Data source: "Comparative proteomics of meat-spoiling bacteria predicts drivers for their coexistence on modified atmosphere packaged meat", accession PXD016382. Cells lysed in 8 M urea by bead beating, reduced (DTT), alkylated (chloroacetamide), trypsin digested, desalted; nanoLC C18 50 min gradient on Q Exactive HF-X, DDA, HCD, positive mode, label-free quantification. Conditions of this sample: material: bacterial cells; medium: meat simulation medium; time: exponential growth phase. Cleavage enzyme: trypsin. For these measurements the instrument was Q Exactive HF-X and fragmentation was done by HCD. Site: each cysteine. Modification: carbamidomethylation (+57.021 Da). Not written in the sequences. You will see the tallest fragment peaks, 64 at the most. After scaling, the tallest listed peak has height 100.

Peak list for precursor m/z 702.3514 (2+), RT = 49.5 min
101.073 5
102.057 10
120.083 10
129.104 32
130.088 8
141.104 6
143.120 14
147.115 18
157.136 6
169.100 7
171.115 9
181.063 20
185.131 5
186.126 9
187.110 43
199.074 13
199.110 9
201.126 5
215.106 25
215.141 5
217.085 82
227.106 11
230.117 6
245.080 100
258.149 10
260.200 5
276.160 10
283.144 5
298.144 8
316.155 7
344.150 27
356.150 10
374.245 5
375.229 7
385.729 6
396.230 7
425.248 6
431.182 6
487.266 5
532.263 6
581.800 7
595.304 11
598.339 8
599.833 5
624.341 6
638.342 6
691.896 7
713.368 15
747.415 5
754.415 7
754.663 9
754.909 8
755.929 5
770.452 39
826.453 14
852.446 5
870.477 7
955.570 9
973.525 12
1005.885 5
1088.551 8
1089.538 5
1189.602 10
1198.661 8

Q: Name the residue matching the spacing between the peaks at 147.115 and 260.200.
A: For a gap of 113.085, the match is leucine or isoleucine (L/I), with residue mass 113.084.

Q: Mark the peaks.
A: 147.12 -> y1 +K; 260.20 -> y2 +I; 374.25 -> y3 +N; 598.34 -> y5 +SH; 713.37 -> y6 +D; 826.45 -> y7 +L; 973.53 -> y8 +F; 487.27 -> y8 2+; 1088.55 -> y9 +D; 1189.60 -> y10 +T; 595.30 -> y10 2+; 215.11 -> b2 +DV; 316.16 -> b3 +T; 431.18 -> b4 +D; 129.10 -> y1-H2O; 130.09 -> y1-NH3; 298.14 -> b3-H2O; 187.11 -> a2; 120.08 -> Imm-F

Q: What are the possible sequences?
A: DVTDFLDSHNIK [0.99]